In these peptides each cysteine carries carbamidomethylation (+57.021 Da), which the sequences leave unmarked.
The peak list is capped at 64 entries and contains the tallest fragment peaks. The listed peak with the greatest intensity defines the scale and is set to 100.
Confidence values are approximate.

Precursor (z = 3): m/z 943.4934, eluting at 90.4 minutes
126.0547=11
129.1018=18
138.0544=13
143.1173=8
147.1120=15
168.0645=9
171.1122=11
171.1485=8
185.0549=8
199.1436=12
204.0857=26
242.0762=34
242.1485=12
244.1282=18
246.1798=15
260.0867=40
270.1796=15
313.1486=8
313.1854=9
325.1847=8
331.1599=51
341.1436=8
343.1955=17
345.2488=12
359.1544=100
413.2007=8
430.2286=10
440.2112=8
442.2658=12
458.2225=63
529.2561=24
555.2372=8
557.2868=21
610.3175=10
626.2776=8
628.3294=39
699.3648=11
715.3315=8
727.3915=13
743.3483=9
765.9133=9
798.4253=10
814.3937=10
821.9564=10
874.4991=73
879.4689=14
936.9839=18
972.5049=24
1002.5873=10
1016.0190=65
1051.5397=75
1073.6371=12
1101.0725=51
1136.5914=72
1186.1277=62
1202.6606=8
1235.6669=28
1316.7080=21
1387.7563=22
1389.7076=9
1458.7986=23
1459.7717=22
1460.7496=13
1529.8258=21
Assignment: DSGVVVAVASADDIAAANEAKPGFLDVVK, very strong
Precursor error: -0.7 ppm
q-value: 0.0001
Residues whose order the peaks leave open: D1-G3, P22-D26
Annotation: 147.1120 = y1 +K | 246.1798 = y2 +V | 345.2488 = y3 +V | 874.4991 = y8 | 1002.5873 = y9 +K | 1073.6371 = y10 +A | 1202.6606 = y11 +E | 1316.7080 = y12 +N | 1387.7563 = y13 +A | 1458.7986 = y14 +A | 1529.8258 = y15 +A | 821.9564 = y16^2+ +I | 879.4689 = y17^2+ +D | 936.9839 = y18^2+ +D | 972.5049 = y19^2+ +A | 1016.0190 = y20^2+ +S | 1051.5397 = y21^2+ +A | 1101.0725 = y22^2+ +V | 1136.5914 = y23^2+ +A | 1186.1277 = y24^2+ +V | 1235.6669 = y25^2+ +V | 260.0867 = b3 +DSG | 359.1544 = b4 +V | 458.2225 = b5 +V | 557.2868 = b6 +V | 628.3294 = b7 +A | 727.3915 = b8 +V | 798.4253 = b9 +A | 129.1018 = y1-18 | 442.2658 = y4-18 | 185.0549 = b2-18 | 242.0762 = b3-18 | 341.1436 = b4-18 | 440.2112 = b5-18 | 610.3175 = b7-18 | 331.1599 = a4 | 430.2286 = a5 | 143.1173 = internal-VA-28 | 171.1122 = internal-VA | 171.1485 = internal-VV-28 | 199.1436 = internal-VV | 242.1485 = internal-AVA | 244.1282 = internal-SGV | 270.1796 = internal-VVA | 343.1955 = internal-SGVV

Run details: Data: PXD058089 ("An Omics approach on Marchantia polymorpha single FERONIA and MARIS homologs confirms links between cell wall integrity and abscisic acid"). This one is from Marchantia polymorpha. The study compares Marchantia polymorpha knock-down mutants of the FERONIA homolog (Mpfer-1) and the MARIS homolog (Mpmri-1) with wild-type Tak-1 and Tak-2 by transcriptomics and proteomics. It asks how these cell wall integrity components regulate defense and abscisic acid responses. The sample: run type: fraction series; material: thallus with rhizoids; pooled conditions: Tak-1, Tak-2, Mpfer-1, Mpmri-1; extract: strong cation exchange fractionation; fraction: SCX fraction 5. Protease used: trypsin. Note that the data were acquired on Q Exactive Plus with HCD fragmentation.